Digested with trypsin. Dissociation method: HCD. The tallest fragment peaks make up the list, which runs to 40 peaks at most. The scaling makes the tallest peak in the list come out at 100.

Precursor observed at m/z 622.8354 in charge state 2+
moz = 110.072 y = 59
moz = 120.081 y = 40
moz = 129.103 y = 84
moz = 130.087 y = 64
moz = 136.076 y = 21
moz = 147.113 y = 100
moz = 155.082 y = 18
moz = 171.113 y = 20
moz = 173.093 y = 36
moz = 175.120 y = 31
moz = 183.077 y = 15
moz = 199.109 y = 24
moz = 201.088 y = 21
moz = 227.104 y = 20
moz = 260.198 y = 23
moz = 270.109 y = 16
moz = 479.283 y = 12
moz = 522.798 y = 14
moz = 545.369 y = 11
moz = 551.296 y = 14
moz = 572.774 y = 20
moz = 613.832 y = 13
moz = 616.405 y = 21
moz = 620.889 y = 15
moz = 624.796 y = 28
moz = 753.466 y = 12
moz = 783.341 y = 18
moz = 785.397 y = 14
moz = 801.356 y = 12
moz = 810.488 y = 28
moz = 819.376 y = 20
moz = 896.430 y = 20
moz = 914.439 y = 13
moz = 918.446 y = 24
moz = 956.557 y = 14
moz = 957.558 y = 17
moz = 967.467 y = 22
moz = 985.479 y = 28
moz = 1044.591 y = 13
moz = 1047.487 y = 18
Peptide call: EASFGHATLAIK
Probability: 99%
Could also be: nothing close
Modifications: none | Formula: C56H89N15O17 | Theoretical neutral mass: 1243.6561 Da | Intensity explained: 70% | Order not fixed by the main ion series: E1-A2
Interpreted peaks: 110.072 Imm-H; 120.081 Imm-F; 129.103 y1-H2O+; 130.087 y1-NH3+; 147.113 y1+; 173.093 a2+; 183.077 b2-H2O+; 201.088 b2+; 260.198 y2+; 270.109 b3-H2O+; 479.283 y9++; 522.798 y10++; 545.369 y5+; 613.832 p-H2O++; 616.405 y6+; 753.466 y7+; 783.341 b8-H2O+; 801.356 b8+; 810.488 y8+; 896.430 b9-H2O+; 914.439 b9+; 957.558 y9+; 967.467 b10-H2O+; 985.479 b10+; 1044.591 y10+